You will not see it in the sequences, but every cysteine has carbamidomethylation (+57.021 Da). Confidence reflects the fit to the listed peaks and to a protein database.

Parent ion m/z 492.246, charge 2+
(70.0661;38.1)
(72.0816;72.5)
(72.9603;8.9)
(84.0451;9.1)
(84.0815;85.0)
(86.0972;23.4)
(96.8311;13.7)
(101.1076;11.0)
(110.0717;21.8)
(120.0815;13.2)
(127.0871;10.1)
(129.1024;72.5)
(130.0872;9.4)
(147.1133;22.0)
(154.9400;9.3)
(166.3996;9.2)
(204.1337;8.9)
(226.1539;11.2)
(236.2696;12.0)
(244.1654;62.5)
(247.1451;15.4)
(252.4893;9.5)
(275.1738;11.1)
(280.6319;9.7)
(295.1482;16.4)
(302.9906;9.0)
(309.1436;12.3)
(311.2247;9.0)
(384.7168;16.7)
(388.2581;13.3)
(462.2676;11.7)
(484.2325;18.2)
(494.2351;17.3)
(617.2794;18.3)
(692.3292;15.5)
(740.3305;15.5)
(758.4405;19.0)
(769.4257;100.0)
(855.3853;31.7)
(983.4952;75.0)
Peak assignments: {"y1 +K": 147.1133, "y2 +P": 244.1654, "y4 +AF": 462.2676, "y6 +DD": 692.3292, "y7 +Y": 855.3853, "b6": 740.3305, "y1-H2O": 129.1024, "y1-NH3": 130.0872, "y2-H2O": 226.1539, "a1": 101.1076, "Imm-P": 70.0661, "Imm-K-NH3": 84.0815, "Imm-F": 120.0815}
Possible peptides:
  KYDDAFPK, 99%
Elemental formula: C46H66N10O14 | Theoretical neutral mass: 982.4760 Da | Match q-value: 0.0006 | Measured neutral mass: 982.477 Da | Residues whose order the peaks leave open: A5-F6
Likely also present: GVHEGHVAAEVIAGK, 3+, precursor 491.93. Ions: y2 204.1337, y3 275.1738, y4 388.2581, b6 617.2794, y8 758.4405

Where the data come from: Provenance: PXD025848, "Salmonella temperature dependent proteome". Organism of origin: Salmonella enterica subsp. enterica serovar Typhimurium str. 14028S. Experimental condition: strain: 14028s (NCTC 12023); genotype: wild type; material: whole cell lysate; treatment: growth temperature 20 °C; medium: LB medium. Peptides were generated by digestion with trypsin. The mass spectrometer used for acquisition was Q Exactive.